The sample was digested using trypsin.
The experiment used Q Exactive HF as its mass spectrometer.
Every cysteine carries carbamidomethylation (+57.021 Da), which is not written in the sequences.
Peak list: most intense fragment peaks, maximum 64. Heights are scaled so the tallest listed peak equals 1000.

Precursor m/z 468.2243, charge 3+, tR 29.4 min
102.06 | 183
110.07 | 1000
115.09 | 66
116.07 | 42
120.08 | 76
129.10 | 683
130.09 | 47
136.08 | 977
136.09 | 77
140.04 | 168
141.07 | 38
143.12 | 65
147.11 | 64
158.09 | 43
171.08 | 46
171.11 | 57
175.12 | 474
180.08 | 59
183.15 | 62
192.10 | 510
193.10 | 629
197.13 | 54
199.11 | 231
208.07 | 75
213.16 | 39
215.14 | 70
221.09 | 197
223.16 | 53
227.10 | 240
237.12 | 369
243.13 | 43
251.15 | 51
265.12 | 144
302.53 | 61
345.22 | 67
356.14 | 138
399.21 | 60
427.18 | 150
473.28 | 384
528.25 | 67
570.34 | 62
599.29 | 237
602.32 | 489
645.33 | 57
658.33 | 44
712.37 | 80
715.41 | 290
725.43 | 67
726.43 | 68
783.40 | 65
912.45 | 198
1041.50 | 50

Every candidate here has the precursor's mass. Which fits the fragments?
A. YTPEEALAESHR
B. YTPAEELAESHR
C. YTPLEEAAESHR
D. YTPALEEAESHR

It is A, YTPEEALAESHR. Matching the b and y ions to the spectrum gives 9 for A, 7 for B, 6 for C and 6 for D.

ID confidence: 0.99
Annotated peaks: 102.06 [imm(E)], 110.07 [imm(H)], 136.08 [imm(Y)], 158.09 [y1-NH3], 175.12 [y1], 237.12 [a2], 265.12 [b2], 356.14 [PEE internal], 399.21 [y3], 427.18 [PEEA internal], 528.25 [y4], 599.29 [y5], 712.37 [y6], 783.40 [y7], 912.45 [y8], 1041.50 [y9]